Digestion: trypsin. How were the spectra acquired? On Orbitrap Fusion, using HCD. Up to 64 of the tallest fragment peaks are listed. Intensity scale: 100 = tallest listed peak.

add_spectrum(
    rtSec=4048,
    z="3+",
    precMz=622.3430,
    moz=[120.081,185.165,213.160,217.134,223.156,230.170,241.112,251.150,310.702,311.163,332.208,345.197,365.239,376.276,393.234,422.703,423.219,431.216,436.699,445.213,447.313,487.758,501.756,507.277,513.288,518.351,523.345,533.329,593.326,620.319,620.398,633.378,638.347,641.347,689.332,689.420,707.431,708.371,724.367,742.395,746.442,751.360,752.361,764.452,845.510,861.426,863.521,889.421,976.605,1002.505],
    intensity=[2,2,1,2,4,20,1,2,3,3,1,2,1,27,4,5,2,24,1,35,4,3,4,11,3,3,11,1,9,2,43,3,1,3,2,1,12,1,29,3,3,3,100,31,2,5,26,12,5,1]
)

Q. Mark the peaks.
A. y1 at 376.28, y2 at 523.35, y3 at 620.40, y3++ at 310.70, y4 at 707.43, y5 at 764.45, y6 at 863.52, y7 at 976.61, b1 at 393.23, b2 at 507.28, b4 at 752.36, b5 at 889.42, b5++ at 445.21, b6 at 1002.51, b6++ at 501.76, y4-H2O at 689.42, y5-H2O at 746.44, y6-H2O at 845.51, b5-NH3++ at 436.70, a1 at 365.24, a3 at 593.33, a4 at 724.37, a5 at 861.43, int IV-CO at 185.17, int IV at 213.16, int HI-CO at 223.16, int HI at 251.15, immonium F at 120.08, intact tag at 230.17

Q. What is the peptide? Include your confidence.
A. [TMT6plex]-YNNMHIVGSPFK[TMT6plex] (very strong, 99%)